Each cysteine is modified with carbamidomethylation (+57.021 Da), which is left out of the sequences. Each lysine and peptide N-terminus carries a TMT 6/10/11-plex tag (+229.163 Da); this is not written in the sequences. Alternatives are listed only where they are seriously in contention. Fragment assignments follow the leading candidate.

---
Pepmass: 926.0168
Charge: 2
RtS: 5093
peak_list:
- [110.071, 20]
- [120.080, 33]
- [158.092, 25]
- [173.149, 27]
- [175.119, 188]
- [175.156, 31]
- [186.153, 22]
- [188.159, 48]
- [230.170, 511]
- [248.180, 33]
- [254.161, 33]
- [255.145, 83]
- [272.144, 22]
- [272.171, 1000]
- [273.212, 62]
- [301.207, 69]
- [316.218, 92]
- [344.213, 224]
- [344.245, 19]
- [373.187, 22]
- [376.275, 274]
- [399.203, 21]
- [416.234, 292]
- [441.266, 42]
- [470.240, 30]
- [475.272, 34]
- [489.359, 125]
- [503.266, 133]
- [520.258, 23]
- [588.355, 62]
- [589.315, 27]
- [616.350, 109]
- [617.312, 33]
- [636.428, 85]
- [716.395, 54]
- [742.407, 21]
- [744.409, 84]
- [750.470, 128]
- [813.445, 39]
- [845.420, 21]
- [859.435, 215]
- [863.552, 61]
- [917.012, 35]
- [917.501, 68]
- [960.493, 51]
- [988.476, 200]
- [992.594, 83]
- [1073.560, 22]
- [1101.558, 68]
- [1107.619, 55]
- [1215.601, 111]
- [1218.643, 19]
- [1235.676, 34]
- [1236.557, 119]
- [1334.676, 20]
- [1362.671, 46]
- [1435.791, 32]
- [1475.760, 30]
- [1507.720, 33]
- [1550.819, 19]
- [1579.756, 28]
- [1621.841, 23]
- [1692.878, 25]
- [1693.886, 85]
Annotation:
| m/z | ion |
|---|---|
| 376.275 | y1 +K |
| 489.359 | y2 +L |
| 636.428 | y3 +F |
| 750.470 | y4 +N |
| 863.552 | y5 +I |
| 992.594 | y6 +E |
| 1107.619 | y7 +D |
| 1235.676 | y8 +Q |
| 1435.791 | y10 +SL |
| 1550.819 | y11 +D |
| 301.207 | b1 +A |
| 416.234 | b2 +D |
| 503.266 | b3 +S |
| 616.350 | b4 +L |
| 744.409 | b5 +Q |
| 859.435 | b6 +D |
| 988.476 | b7 +E |
| 1101.558 | b8 +I |
| 1215.601 | b9 +N |
| 1362.671 | b10 +F |
| 1475.760 | b11 +L |
| 1218.643 | y8-NH3 |
| 273.212 | a1 |
| 475.272 | a3 |
| 588.355 | a4 |
| 1073.560 | a8 |
| 1334.676 | a10 |
| 917.012 | precursor-H2O 2+ |
| 917.501 | precursor-NH3 2+ |
| 120.080 | F immonium |
| 230.170 | cleaved tag |
Candidates, best first:
1. ADSLQDEINFLK, probability 99%
Chemical formula: C77[13C]8H137N17[15N]2O26 | Monoisotopic mass: 1850.0191 Da | Error: -0.0 ppm | Cleavages seen: 11 of 11 | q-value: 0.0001 | From protein: Keratin, type II cytoskeletal 7 (Krt7, Q9DCV7) | Protein positions: 209-220
Probably co-isolated: NPPGFAFVEFEDPR (2+), giving y1 175.119, y2 272.171, b2 441.266, b5 742.407, b6 813.445, y13 1507.720, b12 1579.756

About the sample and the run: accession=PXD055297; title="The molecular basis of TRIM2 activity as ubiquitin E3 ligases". Organisms in this study: Homo sapiens and Mus musculus. Recorded for this sample: method: TMT isobaric labelling, high pH reversed-phase fractionation, nanoLC-MS/MS DDA; fraction: fraction 11. The sample was digested using trypsin. Fragmentation used: HCD.